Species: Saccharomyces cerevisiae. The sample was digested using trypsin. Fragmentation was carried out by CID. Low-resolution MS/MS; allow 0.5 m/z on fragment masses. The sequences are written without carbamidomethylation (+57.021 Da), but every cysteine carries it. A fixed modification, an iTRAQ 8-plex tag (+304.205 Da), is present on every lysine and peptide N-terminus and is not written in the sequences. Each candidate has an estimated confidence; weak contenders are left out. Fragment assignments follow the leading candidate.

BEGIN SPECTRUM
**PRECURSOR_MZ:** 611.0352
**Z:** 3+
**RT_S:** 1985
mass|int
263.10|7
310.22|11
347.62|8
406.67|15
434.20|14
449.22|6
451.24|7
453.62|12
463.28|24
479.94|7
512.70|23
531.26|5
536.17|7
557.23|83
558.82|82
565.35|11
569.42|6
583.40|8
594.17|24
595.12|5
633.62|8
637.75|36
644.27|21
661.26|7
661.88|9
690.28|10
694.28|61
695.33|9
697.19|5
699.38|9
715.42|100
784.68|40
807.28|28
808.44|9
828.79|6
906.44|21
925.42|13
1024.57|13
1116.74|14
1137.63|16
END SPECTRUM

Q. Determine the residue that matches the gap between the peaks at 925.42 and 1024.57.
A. The gap comes to 99.15. The residue that fits is valine (V), residue mass 99.07.

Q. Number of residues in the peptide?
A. 13 residues.

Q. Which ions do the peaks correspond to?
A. 557.23 y4, 694.28 y5 +H, 347.62 y5²⁺, 807.28 y6 +I, 906.44 y7 +V, 453.62 y7²⁺, 558.82 y9²⁺ +PI, 594.17 y10²⁺ +A, 699.38 y12²⁺ +PI, 434.20 b1 +E, 531.26 b2 +P, 644.27 b3 +I, 715.42 b4 +A, 406.67 b5²⁺ +P, 925.42 b6 +I, 463.28 b6²⁺, 1024.57 b7 +V, 512.70 b7²⁺, 1137.63 b8 +I, 569.42 b8²⁺, 637.75 b9²⁺ +H, 828.79 b12²⁺ +PVW, 695.33 y5 M+1, 808.44 y6 M+1

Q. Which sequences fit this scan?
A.
1. EPIAPIVIHPVWR (prob. 99%)

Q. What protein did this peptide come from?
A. Suppressor of yeast profilin deletion (SYP1, P25623), residues 705 to 717.

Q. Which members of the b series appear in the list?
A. b1, b2, b3, b4, b5, b6, b7, b8, b9 and b12.

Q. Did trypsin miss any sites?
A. No missed sites.

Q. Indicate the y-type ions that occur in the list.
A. y4, y5, y6, y7, y9, y10 and y12.